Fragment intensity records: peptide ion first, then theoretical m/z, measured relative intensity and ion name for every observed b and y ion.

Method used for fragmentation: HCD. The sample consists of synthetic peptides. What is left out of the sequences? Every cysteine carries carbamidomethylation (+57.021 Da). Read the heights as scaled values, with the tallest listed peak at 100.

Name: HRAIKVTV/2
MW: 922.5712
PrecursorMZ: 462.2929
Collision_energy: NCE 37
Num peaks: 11
110.0706 22 imm(H)
118.0863 14 y(1)
219.1339 53 y(2)
294.1673 26 b(2)
303.6954 49 b(5)++
353.2296 35 b(6)++
365.2044 6 b(3)
403.7534 17 b(7)++
478.2885 31 b(4)
606.3834 100 b(5)
705.4518 18 b(6)

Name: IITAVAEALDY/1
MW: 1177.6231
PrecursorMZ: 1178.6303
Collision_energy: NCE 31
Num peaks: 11
182.0812 4 y(1)
227.1754 45 b(2)
297.1081 18 y(2)
328.2231 44 b(3)
399.2602 100 b(4)
410.1922 8 y(3)
481.2293 6 y(4)
498.3286 58 b(5)
569.3657 49 b(6)
698.4083 48 b(7)
769.4454 45 b(8)

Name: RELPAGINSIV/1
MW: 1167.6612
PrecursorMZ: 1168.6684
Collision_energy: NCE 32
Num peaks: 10
286.1510 57 b(2)
399.2350 65 b(3)
496.2878 16 b(4)
624.3464 17 b(6)
737.4304 22 b(7)
770.4407 80 y(8)
851.4734 58 b(8)
883.5247 47 y(9)
938.5054 71 b(9)
1051.5895 100 b(10)

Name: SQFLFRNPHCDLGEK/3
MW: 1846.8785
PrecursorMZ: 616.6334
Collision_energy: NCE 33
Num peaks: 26
147.1128 29 y(1)
216.0979 100 b(2)
276.1554 7 y(2)
333.1768 24 y(3)
363.1663 23 b(3)
429.6924 6 y(7)++
446.2609 45 y(4)
476.2504 1 b(4)
478.2187 7 y(8)++
561.2878 11 y(5)
613.2908 9 y(10)++
644.3062 2 b(10)++
686.8250 36 y(11)++
701.8197 19 b(11)++
721.3185 37 y(6)
743.3670 40 y(12)++
758.3617 2 b(12)++
779.4199 5 b(6)
786.8724 6 b(13)++
816.9012 98 y(13)++
851.3937 6 b(14)++
858.3774 10 y(7)
893.4628 19 b(7)
955.4302 12 y(8)
1069.4731 4 y(9)
1127.5745 2 b(9)

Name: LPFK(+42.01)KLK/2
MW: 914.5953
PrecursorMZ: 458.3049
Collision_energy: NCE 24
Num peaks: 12
147.1128 4 y(1)
211.1441 6 b(2)
260.1969 2 y(2)
353.2365 5 y(5)++
388.2918 1 y(3)
401.7629 100 y(6)++
528.3181 1 b(4)
558.3973 4 y(4)
656.4130 3 b(5)
705.4658 17 y(5)
769.4971 4 b(6)
802.5186 19 y(6)

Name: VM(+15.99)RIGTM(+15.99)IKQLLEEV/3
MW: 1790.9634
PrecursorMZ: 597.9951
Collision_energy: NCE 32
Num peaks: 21
118.0863 100 y(1)
247.1288 17 y(2)
376.1714 3 y(3)
403.2122 19 b(3)
411.2040 14 b(7)++
467.7461 4 b(8)++
516.2963 20 b(4)
531.7936 11 b(9)++
573.3177 13 b(5)
595.8228 49 b(10)++
652.3649 66 b(11)++
674.3654 13 b(6)
708.9069 30 b(12)++
773.4282 30 b(13)++
821.4008 20 b(7)
837.9495 14 b(14)++
858.4931 7 y(7)
934.4849 50 b(8)
1062.5798 11 b(9)
1190.6384 6 b(10)
1303.7225 3 b(11)

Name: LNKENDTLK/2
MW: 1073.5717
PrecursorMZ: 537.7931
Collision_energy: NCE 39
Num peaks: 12
147.1128 83 y(1)
228.1343 17 b(2)
260.1969 20 y(2)
361.2445 34 y(3)
424.2296 29 y(7)++
476.2715 13 y(4)
481.2511 23 y(8)++
485.2718 8 b(4)
590.3144 37 y(5)
719.3570 100 y(6)
847.4520 54 y(7)
961.4949 24 y(8)

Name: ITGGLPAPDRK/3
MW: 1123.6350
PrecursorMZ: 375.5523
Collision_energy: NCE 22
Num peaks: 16
152.1106 3 y(2)++
215.1390 22 b(2)
258.1505 16 y(4)++
303.2139 7 y(2)
329.1819 21 b(4)
342.1954 92 y(6)++
398.7374 6 y(7)++
418.2408 2 y(3)
427.2481 4 y(8)++
442.2660 19 b(5)
455.7589 76 y(9)++
506.2827 99 y(10)++
515.2936 59 y(4)
539.3188 3 b(6)
586.3307 10 y(5)
683.3835 100 y(6)

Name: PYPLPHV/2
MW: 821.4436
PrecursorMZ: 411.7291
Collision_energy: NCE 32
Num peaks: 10
255.1452 24 y(2)
261.1234 11 b(2)
281.6710 4 y(5)++
352.1979 100 y(3)
358.1761 2 b(3)
465.2820 5 y(4)
471.2602 3 b(4)
562.3348 18 y(5)
568.3130 2 b(5)
725.3981 4 y(6)

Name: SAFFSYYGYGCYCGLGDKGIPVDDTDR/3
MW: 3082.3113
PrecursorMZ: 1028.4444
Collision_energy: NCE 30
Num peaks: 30
159.0764 5 b(2)
175.1190 22 y(1)
306.1448 34 b(3)
391.1936 16 y(3)
409.1880 3 y(7)++
453.2133 1 b(4)
506.2205 25 y(4)
540.2453 3 b(5)
621.2474 8 y(5)
703.3086 3 b(6)
720.3159 1 y(6)
729.3652 3 y(14)++
809.3805 1 y(15)++
817.3687 100 y(7)
890.9122 7 y(16)++
930.4527 3 y(8)
970.9275 7 y(17)++
987.4742 26 y(9)
999.4382 33 y(18)++
1080.9698 15 y(19)++
1109.4806 53 y(20)++
1115.5691 16 y(10)
1182.5087 4 b(21)++
1191.0123 33 y(21)++
1272.5439 14 y(22)++
1287.6176 15 y(12)
1316.0599 19 y(23)++
1389.5941 3 y(24)++
1400.7015 3 y(13)
1457.7230 5 y(14)

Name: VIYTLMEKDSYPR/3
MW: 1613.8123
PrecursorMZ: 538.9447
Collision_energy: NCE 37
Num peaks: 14
175.1190 71 y(1)
213.1598 35 b(2)
272.1717 33 y(2)
383.1981 7 y(6)++
513.2397 29 y(8)++
522.2671 100 y(4)
569.7817 24 y(9)++
620.3055 30 y(10)++
637.2940 52 y(5)
701.8372 34 y(11)++
765.3890 77 y(6)
894.4316 72 y(7)
1025.4720 83 y(8)
1138.5562 50 y(9)

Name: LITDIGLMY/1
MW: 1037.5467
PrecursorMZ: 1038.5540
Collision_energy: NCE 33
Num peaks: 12
182.0812 3 y(1)
227.1754 60 b(2)
313.1216 21 y(2)
328.2231 14 b(3)
426.2057 2 y(3)
443.2500 100 b(4)
483.2272 2 y(4)
556.3341 10 b(5)
596.3112 2 y(5)
613.3555 70 b(6)
726.4396 17 b(7)
857.4801 3 b(8)